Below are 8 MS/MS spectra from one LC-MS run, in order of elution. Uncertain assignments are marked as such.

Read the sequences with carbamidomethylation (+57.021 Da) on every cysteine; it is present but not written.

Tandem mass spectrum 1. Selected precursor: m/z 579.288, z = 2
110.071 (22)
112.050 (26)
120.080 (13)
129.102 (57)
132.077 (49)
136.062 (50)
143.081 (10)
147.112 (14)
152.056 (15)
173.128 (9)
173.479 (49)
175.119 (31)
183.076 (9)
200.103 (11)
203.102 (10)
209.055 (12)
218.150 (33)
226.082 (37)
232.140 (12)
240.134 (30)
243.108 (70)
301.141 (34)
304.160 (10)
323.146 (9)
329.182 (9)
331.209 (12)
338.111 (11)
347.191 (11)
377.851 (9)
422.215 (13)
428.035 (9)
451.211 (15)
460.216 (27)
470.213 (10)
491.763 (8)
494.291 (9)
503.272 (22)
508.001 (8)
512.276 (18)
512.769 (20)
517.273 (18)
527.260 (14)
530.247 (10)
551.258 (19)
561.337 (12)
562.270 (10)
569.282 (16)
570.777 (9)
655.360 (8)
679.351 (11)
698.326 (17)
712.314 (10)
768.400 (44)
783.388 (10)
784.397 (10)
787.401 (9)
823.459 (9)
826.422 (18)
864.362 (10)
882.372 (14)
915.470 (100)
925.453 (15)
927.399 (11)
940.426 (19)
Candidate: NQFGGHAVEKA
ID confidence: firm, 98%
Not ruled out: none close
Formula: C50H76N16O16
Bond coverage: 5 of 10
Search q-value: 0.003
Taxon: Alicyclobacillus acidoterrestris
Fragment matches:
m/z 110.071: Imm-H
m/z 120.080: Imm-F
m/z 218.150: y2
m/z 226.082: b2-NH3
m/z 243.108: b2
m/z 323.146: int. GGHA
m/z 329.182: y3-H2O
m/z 347.191: y3
m/z 570.777: precursor-NH3++
m/z 712.314: b7
m/z 768.400: y8
m/z 915.470: y9
m/z 940.426: b9

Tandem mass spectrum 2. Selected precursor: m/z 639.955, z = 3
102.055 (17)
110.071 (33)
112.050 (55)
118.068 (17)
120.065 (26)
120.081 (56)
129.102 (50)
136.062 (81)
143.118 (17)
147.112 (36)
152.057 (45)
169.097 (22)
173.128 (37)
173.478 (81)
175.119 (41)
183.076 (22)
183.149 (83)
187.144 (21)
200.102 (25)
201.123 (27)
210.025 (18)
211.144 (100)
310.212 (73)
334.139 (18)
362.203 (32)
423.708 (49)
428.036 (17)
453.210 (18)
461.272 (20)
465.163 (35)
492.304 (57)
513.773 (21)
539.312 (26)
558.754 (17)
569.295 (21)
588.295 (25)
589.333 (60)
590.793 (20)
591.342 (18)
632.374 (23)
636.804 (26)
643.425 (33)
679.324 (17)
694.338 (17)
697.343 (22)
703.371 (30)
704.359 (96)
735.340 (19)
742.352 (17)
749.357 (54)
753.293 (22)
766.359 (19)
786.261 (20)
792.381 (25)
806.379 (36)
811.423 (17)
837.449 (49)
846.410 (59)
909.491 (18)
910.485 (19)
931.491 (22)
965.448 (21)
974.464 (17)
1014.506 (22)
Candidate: T[Phospho]NTHEGIAPAPPAQYDR
ID confidence: tentative, 45%
Not ruled out: TNT[Phospho]HEGIAPAPPAQYDR, tentative, 40%
Same sequence; the site is what is uncertain.
Taxon: Alicyclobacillus acidoterrestris
Fragment matches under the best match:
m/z 102.055: Imm-E
m/z 110.071: Imm-H
m/z 175.119: y1
m/z 423.708: y7++
m/z 453.210: y3
m/z 735.340: b7-H3PO4
m/z 749.357: y6
m/z 806.379: b8-H3PO4
m/z 846.410: y7
m/z 974.464: b10-H3PO4
m/z 1014.506: y9

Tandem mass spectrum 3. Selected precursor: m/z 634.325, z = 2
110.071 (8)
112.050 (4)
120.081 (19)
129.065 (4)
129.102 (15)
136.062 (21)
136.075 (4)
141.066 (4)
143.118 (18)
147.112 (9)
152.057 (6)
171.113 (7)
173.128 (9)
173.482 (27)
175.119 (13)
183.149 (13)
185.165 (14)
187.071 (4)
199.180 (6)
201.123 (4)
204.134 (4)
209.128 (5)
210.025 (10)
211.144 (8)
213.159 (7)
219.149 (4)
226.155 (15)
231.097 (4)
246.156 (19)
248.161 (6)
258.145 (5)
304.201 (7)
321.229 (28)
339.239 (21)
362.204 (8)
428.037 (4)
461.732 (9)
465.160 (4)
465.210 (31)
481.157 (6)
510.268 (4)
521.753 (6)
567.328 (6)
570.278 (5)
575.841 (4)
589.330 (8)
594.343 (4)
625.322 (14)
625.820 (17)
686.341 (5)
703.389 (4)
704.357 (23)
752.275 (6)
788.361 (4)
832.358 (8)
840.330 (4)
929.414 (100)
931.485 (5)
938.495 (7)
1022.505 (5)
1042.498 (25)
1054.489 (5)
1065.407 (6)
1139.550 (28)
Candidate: KPLPTY[Phospho]IEAR
ID confidence: firm, 99%
Not ruled out: none close
Formula: C55H91N14O18P
Bond coverage: 6 of 9
Taxon: Alicyclobacillus acidoterrestris
Fragment matches:
m/z 136.075: Imm-Y
m/z 175.119: y1
m/z 183.149: int. PL-CO
m/z 209.128: b2-NH3
m/z 211.144: int. PL
m/z 226.155: b2
m/z 246.156: y2
m/z 321.229: b3-H2O
m/z 339.239: b3
m/z 465.210: y7++
m/z 521.753: y8++
m/z 570.278: y9++
m/z 625.322: precursor-H2O++
m/z 625.820: precursor-H2O++ M+1
m/z 832.358: y6
m/z 929.414: y7
m/z 1022.505: b8
m/z 1042.498: y8
m/z 1139.550: y9

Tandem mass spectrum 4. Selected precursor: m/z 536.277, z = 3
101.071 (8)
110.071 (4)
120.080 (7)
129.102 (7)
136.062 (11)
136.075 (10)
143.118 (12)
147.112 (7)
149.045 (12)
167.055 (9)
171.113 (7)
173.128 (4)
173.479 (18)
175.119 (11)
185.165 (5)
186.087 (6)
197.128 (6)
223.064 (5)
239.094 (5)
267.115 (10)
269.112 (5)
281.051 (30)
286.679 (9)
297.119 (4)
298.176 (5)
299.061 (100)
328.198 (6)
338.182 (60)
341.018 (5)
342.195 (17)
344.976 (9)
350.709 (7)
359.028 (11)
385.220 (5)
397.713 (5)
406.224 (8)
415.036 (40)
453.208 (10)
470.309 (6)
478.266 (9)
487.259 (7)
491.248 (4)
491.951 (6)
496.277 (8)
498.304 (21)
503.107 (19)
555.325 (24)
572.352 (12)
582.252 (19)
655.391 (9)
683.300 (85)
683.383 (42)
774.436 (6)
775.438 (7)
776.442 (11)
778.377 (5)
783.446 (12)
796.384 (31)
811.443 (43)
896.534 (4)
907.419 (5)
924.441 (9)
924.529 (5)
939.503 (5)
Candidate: VRELGQQLTEDYR
ID confidence: firm, 99%
Not ruled out: none close
Formula: C68H111N21O24
Bond coverage: 10 of 12
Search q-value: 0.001
Taxon: Alicyclobacillus acidoterrestris
Fragment matches:
m/z 101.071: Imm-Q
m/z 120.080: b2-NH3++
m/z 136.075: Imm-Y
m/z 143.118: int. LG-CO
m/z 171.113: int. LG
m/z 175.119: y1
m/z 186.087: int. GQ
m/z 338.182: y2
m/z 342.195: b6++
m/z 385.220: b3
m/z 397.713: b7-NH3++
m/z 406.224: b7++
m/z 453.208: y3
m/z 470.309: a4
m/z 498.304: b4
m/z 555.325: b5
m/z 582.252: y4
m/z 655.391: a6
m/z 683.300: y5
m/z 683.383: b6
m/z 778.377: y6-H2O
m/z 783.446: a7
m/z 796.384: y6
m/z 811.443: b7
m/z 896.534: a8
m/z 907.419: y7-NH3
m/z 924.441: y7
m/z 924.529: b8

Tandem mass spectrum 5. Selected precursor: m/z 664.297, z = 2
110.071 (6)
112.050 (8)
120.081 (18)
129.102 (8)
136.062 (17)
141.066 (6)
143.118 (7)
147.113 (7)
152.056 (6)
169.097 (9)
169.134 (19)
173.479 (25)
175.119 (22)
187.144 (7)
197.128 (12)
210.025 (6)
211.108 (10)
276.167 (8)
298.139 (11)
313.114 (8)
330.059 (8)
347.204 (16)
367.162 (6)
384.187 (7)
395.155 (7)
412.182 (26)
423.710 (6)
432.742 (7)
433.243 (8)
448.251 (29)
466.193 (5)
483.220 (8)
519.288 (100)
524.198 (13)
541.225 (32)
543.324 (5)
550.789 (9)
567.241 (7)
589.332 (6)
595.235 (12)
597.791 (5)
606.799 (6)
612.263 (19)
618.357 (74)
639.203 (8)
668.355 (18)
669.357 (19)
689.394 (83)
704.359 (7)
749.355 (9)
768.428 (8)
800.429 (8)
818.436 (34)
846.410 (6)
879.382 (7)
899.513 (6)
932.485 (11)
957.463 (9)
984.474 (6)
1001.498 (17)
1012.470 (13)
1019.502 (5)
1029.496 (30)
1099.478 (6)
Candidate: [Acetyl]-SVS[Phospho]NEAVATATR
ID confidence: good, 95%
Not ruled out: none close
Formula: C50H87N16O24P
Bond coverage: 10 of 11
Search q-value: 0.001
Taxon: Alicyclobacillus acidoterrestris
Fragment matches:
m/z 175.119: y1
m/z 211.108: b2-H2O
m/z 276.167: y2
m/z 298.139: b3-H3PO4
m/z 347.204: y3
m/z 412.182: b4-H3PO4
m/z 448.251: y4
m/z 519.288: y5
m/z 541.225: b5-H3PO4
m/z 550.789: y11-H3PO4++
m/z 612.263: b6-H3PO4
m/z 618.357: y6
m/z 639.203: b5
m/z 689.394: y7
m/z 800.429: y8-H2O
m/z 818.436: y8
m/z 932.485: y9
m/z 1001.498: y10-H3PO4
m/z 1099.478: y10

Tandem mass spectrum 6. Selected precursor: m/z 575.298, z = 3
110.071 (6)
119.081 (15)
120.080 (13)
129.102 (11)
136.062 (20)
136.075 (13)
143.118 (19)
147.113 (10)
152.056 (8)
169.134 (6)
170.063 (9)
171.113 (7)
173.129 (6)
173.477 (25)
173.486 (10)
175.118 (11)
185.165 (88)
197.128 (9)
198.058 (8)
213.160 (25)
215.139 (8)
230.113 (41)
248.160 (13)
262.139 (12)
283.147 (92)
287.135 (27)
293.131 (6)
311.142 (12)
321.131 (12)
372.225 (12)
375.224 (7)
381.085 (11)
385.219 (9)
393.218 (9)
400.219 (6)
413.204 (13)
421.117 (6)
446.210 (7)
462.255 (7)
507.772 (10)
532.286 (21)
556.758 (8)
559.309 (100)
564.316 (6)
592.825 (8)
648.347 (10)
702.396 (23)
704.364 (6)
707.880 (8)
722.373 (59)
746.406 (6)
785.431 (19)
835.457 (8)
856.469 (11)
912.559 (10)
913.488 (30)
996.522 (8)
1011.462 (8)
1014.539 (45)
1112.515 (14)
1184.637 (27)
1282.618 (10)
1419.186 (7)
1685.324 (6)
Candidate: VITQGITGAT[Phospho]GLFHTK
ID confidence: firm, 99%
Not ruled out: none close
Formula: C74H123N20O25P
Bond coverage: 9 of 15
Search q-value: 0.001
Taxon: Alicyclobacillus acidoterrestris
Fragment matches:
m/z 110.071: Imm-H
m/z 120.080: Imm-F
m/z 129.102: y1-H2O
m/z 147.113: y1
m/z 185.165: a2
m/z 213.160: b2
m/z 230.113: int. TGA
m/z 248.160: y2
m/z 287.135: int. TQG
m/z 385.219: y3
m/z 393.218: y7-H3PO4++
m/z 400.219: int. ITQG
m/z 507.772: y10-H3PO4++
m/z 532.286: y4
m/z 556.758: y10++
m/z 564.316: y11-H3PO4++
m/z 592.825: y12-H3PO4++
m/z 702.396: y6
m/z 785.431: y7-H3PO4
m/z 856.469: y8-H3PO4
m/z 913.488: y9-H3PO4
m/z 1011.462: y9
m/z 1014.539: y10-H3PO4
m/z 1112.515: y10
m/z 1184.637: y12-H3PO4
m/z 1282.618: y12

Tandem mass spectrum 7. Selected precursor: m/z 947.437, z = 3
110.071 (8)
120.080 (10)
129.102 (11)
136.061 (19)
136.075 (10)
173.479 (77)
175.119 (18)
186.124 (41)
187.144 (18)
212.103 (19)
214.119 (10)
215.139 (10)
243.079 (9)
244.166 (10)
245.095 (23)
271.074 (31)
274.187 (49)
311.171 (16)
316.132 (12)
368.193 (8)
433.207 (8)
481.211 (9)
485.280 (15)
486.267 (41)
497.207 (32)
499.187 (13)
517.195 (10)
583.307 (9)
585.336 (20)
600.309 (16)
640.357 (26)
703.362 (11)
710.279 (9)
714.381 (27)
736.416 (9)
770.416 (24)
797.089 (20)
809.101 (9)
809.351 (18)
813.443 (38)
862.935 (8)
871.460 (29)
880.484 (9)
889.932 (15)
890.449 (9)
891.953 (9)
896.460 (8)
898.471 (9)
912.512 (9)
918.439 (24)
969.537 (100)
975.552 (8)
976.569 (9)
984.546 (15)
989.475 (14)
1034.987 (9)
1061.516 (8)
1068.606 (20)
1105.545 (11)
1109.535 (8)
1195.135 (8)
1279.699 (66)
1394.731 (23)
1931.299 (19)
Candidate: AGAEAANY[Phospho]PFCTIDPNVGVVEVPDVR
ID confidence: tentative, 60%
Not ruled out: AGAEAANYPFCT[Phospho]IDPNVGVVEVPDVR, speculative, 25%
Same sequence; the site is what is uncertain.
Taxon: Alicyclobacillus acidoterrestris
Fragment matches under the best match:
m/z 120.080: Imm-F
m/z 136.075: Imm-Y
m/z 175.119: y1
m/z 274.187: y2
m/z 311.171: int. PNV
m/z 368.193: int. PNVG
m/z 486.267: y4
m/z 585.336: y5
m/z 640.357: y12++
m/z 714.381: y6
m/z 813.443: y7
m/z 912.512: y8
m/z 969.537: y9
m/z 1068.606: y10
m/z 1279.699: y12
m/z 1394.731: y13

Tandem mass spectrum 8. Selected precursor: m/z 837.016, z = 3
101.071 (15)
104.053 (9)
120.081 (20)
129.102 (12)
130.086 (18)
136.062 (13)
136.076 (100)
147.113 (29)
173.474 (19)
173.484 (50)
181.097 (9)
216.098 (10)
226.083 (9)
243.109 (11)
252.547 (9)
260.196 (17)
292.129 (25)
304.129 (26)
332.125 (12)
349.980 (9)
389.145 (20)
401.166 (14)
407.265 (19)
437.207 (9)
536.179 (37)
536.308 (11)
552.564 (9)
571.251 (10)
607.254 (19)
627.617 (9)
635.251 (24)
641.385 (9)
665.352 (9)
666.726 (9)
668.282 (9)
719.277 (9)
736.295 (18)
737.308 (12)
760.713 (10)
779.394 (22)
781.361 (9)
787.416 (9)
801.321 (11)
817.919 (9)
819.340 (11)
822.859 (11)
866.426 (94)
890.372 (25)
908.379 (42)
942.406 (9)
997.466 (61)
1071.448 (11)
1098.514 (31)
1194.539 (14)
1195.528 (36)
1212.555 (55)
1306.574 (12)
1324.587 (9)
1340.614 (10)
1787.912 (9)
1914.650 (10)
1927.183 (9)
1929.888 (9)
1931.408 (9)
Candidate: DS[Phospho]FGM[Oxidation]VTTAYQNTMSNEEFLK
ID confidence: good, 95%
Not ruled out: none close
Formula: C104H158N25O41PS2
Bond coverage: 11 of 20
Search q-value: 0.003
Taxon: Alicyclobacillus acidoterrestris
Fragment matches:
m/z 101.071: Imm-Q
m/z 104.053: Imm-M
m/z 120.081: Imm-F
m/z 129.102: y1-H2O
m/z 130.086: y1-NH3
m/z 136.076: Imm-Y
m/z 147.113: y1
m/z 216.098: int. NT
m/z 243.109: int. QN
m/z 260.196: y2
m/z 292.129: int. YQ
m/z 332.125: b3-H3PO4
m/z 389.145: b4-H3PO4
m/z 407.265: y3
m/z 536.179: b5-H3PO4
m/z 536.308: y4
m/z 635.251: b6-H3PO4
m/z 665.352: y5
m/z 736.295: b7-H3PO4
m/z 779.394: y6
m/z 866.426: y7
m/z 908.379: b9-H3PO4
m/z 997.466: y8
m/z 1071.448: b10-H3PO4
m/z 1098.514: y9
m/z 1194.539: y10-H2O
m/z 1195.528: y10-NH3
m/z 1212.555: y10
m/z 1340.614: y11

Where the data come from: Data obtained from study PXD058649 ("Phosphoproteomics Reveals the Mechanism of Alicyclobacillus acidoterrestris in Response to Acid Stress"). Material from Alicyclobacillus acidoterrestris was analysed. Cleaved with trypsin. Setup: Q Exactive HF, HCD.